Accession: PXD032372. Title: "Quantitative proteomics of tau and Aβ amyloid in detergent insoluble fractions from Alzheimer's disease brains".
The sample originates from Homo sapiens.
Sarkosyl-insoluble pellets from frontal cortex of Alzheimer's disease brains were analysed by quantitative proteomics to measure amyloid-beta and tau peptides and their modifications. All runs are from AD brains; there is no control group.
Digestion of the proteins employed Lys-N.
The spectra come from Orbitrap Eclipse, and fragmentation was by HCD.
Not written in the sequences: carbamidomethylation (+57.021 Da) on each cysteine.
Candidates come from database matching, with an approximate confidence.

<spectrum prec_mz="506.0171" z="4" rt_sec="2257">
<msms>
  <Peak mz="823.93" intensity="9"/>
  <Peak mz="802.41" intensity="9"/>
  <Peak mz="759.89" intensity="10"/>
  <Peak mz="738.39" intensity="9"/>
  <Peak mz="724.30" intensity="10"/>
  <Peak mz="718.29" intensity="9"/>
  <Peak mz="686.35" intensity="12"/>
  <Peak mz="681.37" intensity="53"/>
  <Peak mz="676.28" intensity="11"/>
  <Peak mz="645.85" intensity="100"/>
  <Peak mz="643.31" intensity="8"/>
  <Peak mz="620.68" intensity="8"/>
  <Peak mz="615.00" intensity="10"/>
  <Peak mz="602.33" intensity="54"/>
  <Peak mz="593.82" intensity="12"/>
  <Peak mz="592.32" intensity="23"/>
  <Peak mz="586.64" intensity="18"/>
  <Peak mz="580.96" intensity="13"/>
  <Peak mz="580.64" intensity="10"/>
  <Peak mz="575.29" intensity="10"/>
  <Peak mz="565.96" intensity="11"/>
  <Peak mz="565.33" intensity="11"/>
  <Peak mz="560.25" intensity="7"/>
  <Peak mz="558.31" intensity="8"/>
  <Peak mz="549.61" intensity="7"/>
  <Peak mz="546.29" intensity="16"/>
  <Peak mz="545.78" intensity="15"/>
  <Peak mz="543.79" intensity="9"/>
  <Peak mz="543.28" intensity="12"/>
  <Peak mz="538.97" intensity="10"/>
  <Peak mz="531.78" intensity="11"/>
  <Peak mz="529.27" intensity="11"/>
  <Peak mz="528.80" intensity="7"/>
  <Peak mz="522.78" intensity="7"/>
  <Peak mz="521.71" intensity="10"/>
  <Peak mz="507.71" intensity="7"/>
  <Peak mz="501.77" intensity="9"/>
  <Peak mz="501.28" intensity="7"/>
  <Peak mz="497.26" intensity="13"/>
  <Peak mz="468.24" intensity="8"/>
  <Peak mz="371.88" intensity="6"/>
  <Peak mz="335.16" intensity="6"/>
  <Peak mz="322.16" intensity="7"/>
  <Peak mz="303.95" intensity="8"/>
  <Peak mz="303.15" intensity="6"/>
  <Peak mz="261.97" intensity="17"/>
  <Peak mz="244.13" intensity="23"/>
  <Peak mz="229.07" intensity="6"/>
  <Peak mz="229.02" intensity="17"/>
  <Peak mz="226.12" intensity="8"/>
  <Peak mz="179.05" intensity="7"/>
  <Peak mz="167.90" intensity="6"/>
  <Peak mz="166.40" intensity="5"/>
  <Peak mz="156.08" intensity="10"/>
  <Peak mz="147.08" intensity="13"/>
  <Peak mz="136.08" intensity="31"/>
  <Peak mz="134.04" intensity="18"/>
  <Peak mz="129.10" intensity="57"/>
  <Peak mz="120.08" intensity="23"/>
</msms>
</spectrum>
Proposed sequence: KKSDSNASFLRAARAGNLD - fairly confident
Formula: C84H141N29O29; Monoisotopic mass: 2020.0450 Da; Cleavages seen: 8 of 18; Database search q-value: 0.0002; Organism: Homo sapiens; Residues the ladder does not order: S3-S5, L10-N17
Fragment matches: 120.08 -> Imm-F | 129.10 -> b2++ | 134.04 -> y1 | 322.16 -> b6-NH3++ | 528.80 -> y10++ | 546.29 -> b5 | 592.32 -> b17+++ | 593.82 -> y11-NH3++ | 602.33 -> y11++ | 643.31 -> b6-NH3 | 645.85 -> y12++ | 681.37 -> y13++ | 738.39 -> y14++